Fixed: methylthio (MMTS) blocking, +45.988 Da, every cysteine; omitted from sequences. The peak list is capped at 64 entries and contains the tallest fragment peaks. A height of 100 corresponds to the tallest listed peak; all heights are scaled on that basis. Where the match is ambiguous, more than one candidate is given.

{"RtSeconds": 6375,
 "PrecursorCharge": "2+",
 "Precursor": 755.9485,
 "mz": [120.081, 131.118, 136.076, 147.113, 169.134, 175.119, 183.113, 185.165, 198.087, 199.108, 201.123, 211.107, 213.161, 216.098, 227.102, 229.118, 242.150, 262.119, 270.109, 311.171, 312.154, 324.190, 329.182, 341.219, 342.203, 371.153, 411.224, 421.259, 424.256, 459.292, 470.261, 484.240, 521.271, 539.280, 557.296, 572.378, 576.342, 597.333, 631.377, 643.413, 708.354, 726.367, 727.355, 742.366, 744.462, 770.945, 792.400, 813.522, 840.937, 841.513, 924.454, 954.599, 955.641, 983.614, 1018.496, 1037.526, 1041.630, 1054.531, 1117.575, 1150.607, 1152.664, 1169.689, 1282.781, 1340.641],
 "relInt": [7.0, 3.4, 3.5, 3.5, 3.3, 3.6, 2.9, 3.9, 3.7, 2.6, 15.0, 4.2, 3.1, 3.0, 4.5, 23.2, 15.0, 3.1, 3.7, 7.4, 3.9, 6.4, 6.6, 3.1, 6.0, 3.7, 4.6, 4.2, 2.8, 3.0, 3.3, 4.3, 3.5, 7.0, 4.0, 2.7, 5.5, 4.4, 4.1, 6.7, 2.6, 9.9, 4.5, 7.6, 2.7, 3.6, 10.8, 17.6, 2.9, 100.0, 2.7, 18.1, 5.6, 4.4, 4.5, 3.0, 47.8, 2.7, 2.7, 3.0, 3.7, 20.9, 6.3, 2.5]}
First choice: EVLQSLPLTEIIR
Certainty: 99%
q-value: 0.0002 | Observed mass: 1509.882 Da | Order taken from the database: E1-V2, T9-I12
Fragment ions: [(175.119, "y1"), (185.165, "int. VL-CO"), (198.087, "int. QS-H2O"), (201.123, "a2"), (211.107, "b2-H2O"), (213.161, "int. VL"), (216.098, "int. QS"), (229.118, "b2"), (242.150, "int. LQ"), (311.171, "int. LQS-H2O"), (324.190, "b3-H2O"), (329.182, "int. LQS"), (341.219, "int. VLQ"), (342.203, "b3"), (421.259, "y7^2+"), (470.261, "b4"), (539.280, "b5-H2O"), (557.296, "b5"), (576.342, "y10-H2O^2+"), (631.377, "y5"), (744.462, "y6"), (841.513, "y7"), (954.599, "y8"), (1041.630, "y9"), (1152.664, "y10-NH3"), (1169.689, "y10"), (1282.781, "y11")]

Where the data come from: The sample was taken from Rattus norvegicus. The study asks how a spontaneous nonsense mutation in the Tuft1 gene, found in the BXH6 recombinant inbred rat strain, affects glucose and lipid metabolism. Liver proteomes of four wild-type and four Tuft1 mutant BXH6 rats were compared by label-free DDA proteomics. Liver powder solubilised in 1% SDS, reduced with TCEP, alkylated with MMTS, SP4 cleanup, Lys-C/trypsin digestion, C18 desalting; 50 cm C18 nanoLC, 120 min gradient, Orbitrap Exploris 480 DDA with FAIMS (-40/-60 V). Sample details: strain: BXH6 recombinant inbred; material: liver; genotype: Tuft1 nonsense mutant. Cleaved with trypsin. Instrument: Orbitrap Exploris 480 (fragmentation by HCD).